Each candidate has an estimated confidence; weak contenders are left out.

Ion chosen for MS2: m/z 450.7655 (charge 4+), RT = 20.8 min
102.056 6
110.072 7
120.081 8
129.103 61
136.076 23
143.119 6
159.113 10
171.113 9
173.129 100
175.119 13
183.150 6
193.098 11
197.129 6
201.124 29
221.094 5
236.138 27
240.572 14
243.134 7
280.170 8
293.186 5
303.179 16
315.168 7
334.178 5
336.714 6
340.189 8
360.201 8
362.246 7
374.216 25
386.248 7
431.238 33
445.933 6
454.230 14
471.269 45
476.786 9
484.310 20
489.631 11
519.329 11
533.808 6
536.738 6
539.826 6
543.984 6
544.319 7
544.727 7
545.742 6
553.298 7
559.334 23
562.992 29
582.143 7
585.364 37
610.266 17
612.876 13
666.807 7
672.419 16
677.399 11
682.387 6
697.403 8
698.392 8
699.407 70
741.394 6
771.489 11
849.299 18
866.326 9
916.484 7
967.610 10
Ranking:
1. LGYLEKEPVVLKAGQR (99%)
Formula: C82H138N22O23 | Monoisotopic mass: 1799.0305 Da | Mass error: +1.3 ppm | Intensity explained: 31% | Protein: Pyruvate kinase (SAMN02745219_02798, A0A1M6K6L6) | Protein positions: 74-89 | Order not shown by the fragments: K6-E7, P8-V9
Fragment matches:
102.056 6 immonium E
110.072 7 unknown
120.081 8 unknown
129.103 61 unknown
136.076 23 immonium Y
143.119 6 a2
159.113 10 unknown
171.113 9 b2
173.129 100 unknown
175.119 13 y1
183.150 6 unknown
193.098 11 unknown
197.129 6 unknown
201.124 29 unknown
221.094 5 unknown
236.138 27 unknown
240.572 14 unknown
243.134 7 unknown
280.170 8 y5^2
293.186 5 unknown
303.179 16 y2
315.168 7 unknown
334.178 5 b3
336.714 6 y6^2
340.189 8 unknown
360.201 8 y3
362.246 7 unknown
374.216 25 unknown
386.248 7 y7^2
431.238 33 y4
445.933 6 unknown
454.230 14 unknown
471.269 45 unknown
476.786 9 unknown
484.310 20 y9^2
489.631 11 y13^3
519.329 11 unknown
533.808 6 unknown
536.738 6 unknown
539.826 6 y10-H2O^2
543.984 6 y14^3
544.319 7 y14^3 isotope
544.727 7 unknown
545.742 6 unknown
553.298 7 unknown
559.334 23 y5
562.992 29 y15^3
582.143 7 unknown
585.364 37 unknown
610.266 17 unknown
612.876 13 y11^2
666.807 7 unknown
672.419 16 y6
677.399 11 y12^2
682.387 6 unknown
697.403 8 unknown
698.392 8 unknown
699.407 70 unknown
741.394 6 unknown
771.489 11 y7
849.299 18 unknown
866.326 9 unknown
916.484 7 unknown
967.610 10 y9

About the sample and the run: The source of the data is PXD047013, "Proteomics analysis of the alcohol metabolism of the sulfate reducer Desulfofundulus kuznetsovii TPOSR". The sample under study is from Desulfofundulus sp. TPOSR. Sample details: strain: TPOSR (DSM 110707); genome: GCF_011393055.1; material: cells; treatment: lactate (20 mM) as electron donor; time: mid-exponential phase. Cleavage enzyme: trypsin. Instrument: Orbitrap Exploris 480, HCD.